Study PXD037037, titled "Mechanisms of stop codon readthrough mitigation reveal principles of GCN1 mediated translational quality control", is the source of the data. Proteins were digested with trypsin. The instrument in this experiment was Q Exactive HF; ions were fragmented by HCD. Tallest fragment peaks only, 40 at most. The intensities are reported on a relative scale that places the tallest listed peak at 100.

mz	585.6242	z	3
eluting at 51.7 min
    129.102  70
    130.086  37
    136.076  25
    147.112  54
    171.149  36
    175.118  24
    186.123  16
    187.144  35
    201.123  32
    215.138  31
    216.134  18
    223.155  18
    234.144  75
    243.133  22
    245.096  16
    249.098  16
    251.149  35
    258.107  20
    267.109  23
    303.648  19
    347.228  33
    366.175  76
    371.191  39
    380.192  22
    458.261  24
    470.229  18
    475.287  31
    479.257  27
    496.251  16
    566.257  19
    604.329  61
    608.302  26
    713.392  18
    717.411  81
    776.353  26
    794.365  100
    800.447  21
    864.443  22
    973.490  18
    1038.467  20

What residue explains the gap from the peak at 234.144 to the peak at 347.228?
A residue mass of 113.084, that of leucine or isoleucine (L/I), matches the observed gap of 113.084.

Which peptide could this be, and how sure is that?
VEHLEEGPM(+15.99)IEQLSK, probability 99%

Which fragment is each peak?
147.112 y1+
234.144 y2+
347.228 y3+
475.287 y4+
604.329 y5+
717.411 y6+
864.443 y7+
366.175 b3+
479.257 b4+
608.302 b5+
794.365 b7+
129.102 y1-H2O+
130.086 y1-NH3+
216.134 y2-H2O+
458.261 y4-NH3+
800.447 y7-CH4SO+
776.353 b7-H2O+
201.123 a2+
215.138 LE-CO internal
223.155 HL-CO internal
243.133 LE internal
245.096 PM(+15.99) internal
249.098 EH-H2O internal
251.149 HL internal
258.107 EQ internal
267.109 EH internal
371.191 IEQ internal
380.192 EHL internal

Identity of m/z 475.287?
The peak at m/z 475.287 belongs to y4+, i.e. the last 4 residues (QLSK), charge 1+.

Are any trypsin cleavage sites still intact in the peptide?
There are none.

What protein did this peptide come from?
Large ribosomal subunit protein mL42 (MRPL42, Q9Y6G3, Homo sapiens), residues 100 to 114.